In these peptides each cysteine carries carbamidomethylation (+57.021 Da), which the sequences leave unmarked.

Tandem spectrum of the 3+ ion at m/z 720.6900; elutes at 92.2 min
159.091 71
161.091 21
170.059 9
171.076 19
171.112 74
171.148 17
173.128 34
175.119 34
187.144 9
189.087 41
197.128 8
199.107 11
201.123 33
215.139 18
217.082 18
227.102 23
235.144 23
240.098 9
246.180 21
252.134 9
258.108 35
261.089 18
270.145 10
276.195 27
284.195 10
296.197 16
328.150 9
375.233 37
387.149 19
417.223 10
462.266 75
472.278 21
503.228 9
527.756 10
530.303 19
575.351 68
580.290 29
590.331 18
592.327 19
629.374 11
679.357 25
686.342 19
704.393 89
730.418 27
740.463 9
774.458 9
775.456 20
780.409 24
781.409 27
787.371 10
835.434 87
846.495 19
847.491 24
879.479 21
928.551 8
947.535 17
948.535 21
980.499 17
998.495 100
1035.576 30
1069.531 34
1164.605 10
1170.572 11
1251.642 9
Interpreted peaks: 175.119 (y1 +R) | 375.233 (y3 +SL) | 462.266 (y4 +S) | 575.351 (y5 +L) | 704.393 (y6 +E) | 835.434 (y7 +M) | 998.495 (y8 +Y) | 1069.531 (y9 +A) | 1170.572 (y10 +T)
Peptide: [Carbamyl]-ITRDRSMSTAYMELSSLR [0.99]
PTMs: carbamylation on the N-terminus
Formula: C88H150N28O31S2
Theoretical neutral mass: 2159.0463 Da
Precursor error: +0.9 ppm
Bond coverage: 9 of 17
Order taken from the database: I1-S8, S16-L17

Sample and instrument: Organism: Homo sapiens. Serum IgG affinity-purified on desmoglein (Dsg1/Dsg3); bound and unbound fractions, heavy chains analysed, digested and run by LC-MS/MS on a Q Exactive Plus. The sample: material: serum antibodies; clinical group: pemphigus; extract: desmoglein affinity-purified (bound) fraction; method: LC-MS/MS, Q Exactive Plus. Fragment ions were generated by HCD.